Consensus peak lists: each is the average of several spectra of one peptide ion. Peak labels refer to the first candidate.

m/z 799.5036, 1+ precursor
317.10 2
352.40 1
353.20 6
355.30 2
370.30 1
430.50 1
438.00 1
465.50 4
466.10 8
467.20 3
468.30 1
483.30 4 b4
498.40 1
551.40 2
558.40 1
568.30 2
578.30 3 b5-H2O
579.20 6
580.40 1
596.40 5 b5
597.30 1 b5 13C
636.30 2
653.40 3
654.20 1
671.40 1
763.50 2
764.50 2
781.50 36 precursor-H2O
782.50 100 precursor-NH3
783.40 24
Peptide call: QLQLIGK (confidence 99%)
Modifications: none | Calculated monoisotopic mass: 798.4963 Da | Matched intensity: 65% | Source protein: Dual-action ribosomal maturation protein DarP (darP, P0A8X0) | Stretches of unproven order: Q1-L4, G6-K7

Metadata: Sample: Escherichia coli. MS/MS fragmentation: CID. Fragment masses are of low resolution, good to about 0.5 m/z.